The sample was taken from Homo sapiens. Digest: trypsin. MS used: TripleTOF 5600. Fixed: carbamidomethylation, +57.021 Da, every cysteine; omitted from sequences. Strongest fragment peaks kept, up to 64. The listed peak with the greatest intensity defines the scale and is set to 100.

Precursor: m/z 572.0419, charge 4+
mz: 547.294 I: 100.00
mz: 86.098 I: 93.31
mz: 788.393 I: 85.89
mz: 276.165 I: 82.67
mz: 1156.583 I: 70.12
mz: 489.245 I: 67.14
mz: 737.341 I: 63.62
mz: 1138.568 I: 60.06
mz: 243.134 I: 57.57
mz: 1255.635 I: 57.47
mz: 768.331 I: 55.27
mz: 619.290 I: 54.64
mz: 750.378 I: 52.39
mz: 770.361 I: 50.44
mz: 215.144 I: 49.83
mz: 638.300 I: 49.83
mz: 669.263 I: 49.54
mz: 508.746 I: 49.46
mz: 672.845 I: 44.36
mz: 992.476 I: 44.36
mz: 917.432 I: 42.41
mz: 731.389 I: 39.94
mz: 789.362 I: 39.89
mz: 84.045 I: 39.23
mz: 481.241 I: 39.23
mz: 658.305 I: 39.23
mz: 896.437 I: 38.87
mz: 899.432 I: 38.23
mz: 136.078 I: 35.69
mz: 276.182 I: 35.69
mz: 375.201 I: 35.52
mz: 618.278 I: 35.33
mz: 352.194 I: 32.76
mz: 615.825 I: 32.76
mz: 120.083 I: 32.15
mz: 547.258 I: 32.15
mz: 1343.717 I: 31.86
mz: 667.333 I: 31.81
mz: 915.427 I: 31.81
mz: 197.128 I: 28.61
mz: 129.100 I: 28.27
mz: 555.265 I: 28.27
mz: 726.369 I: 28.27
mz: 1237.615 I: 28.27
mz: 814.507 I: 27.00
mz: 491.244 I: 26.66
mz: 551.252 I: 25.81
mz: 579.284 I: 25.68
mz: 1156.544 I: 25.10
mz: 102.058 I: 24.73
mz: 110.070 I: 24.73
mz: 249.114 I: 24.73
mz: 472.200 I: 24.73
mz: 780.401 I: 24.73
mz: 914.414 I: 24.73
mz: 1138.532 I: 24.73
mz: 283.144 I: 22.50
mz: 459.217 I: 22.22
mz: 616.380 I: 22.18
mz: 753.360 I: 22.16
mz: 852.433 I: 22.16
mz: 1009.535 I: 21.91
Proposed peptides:
#1 ELYLSHNGIEVIEGLENNNK - 90%
Formula: C99H157N27O35 | Bonds covered: 8 of 19 | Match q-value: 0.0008 | Organism: Homo sapiens | Residues whose order the peaks leave open: E1-L2, Y3-E10, G14-L15, N18-K20
Assignments:
  86.098 imm L/I
  788.393 y7
  489.245 y4
  1138.568 b10-H2O
  243.134 b2
  1255.635 b11
  917.432 y8
  84.045 imm E-H2O
  896.437 b8-H2O
  899.432 y8-H2O
  136.078 imm Y
  375.201 y3
  618.278 y5
  1237.615 b11-H2O
  1156.544 b10
  110.070 imm H
  459.217 y8 2+